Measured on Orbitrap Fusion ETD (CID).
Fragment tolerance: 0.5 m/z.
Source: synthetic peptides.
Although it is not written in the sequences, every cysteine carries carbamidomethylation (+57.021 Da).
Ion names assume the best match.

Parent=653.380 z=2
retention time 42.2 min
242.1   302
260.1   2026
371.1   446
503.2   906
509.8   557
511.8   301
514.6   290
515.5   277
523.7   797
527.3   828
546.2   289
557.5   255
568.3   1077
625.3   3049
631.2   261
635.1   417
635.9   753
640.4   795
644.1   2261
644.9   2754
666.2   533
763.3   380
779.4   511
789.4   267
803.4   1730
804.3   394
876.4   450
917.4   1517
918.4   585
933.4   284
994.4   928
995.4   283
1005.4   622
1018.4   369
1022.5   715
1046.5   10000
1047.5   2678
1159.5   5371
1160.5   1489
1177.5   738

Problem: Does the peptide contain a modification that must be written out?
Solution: The answer is no.

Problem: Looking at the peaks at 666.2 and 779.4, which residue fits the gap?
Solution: They sit 113.2 apart, and that matches leucine or isoleucine (L/I) (residue mass 113.1).

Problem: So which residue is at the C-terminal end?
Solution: K (lysine).

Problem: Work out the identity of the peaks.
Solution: 260.1 y(2) +LK | 503.2 y(4) +NE | 666.2 y(5) +Y | 779.4 y(6) +I | 1022.5 y(8) +SR | 511.8 y(8)(2+) | 568.3 y(9)(2+) +I | 625.3 y(10)(2+) +L | 527.3 b(5) | 640.4 b(6) +I | 803.4 b(7) +Y | 917.4 b(8) +N | 1046.5 b(9) +E | 523.7 b(9)(2+) | 1159.5 b(10) +L | 242.1 y(2)-H2O | 1005.4 y(8)-NH3 | 1018.4 a(9) | 644.1 precursor-H2O(2+) | 804.3 b(7) M+1 | 1047.5 b(9) M+1 | 1160.5 b(10) M+1

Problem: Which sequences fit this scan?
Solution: GLISRIYNELK
P(correct): 99%
Also possible: n/a

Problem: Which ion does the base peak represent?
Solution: m/z: 1046.5 | Ion: b(9) | Description: the first 9 residues (GLISRIYNE), charge 1+

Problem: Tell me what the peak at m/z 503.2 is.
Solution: The peak at m/z 503.2 is the ion y(4), which here means the last 4 residues (NELK), charge 1+.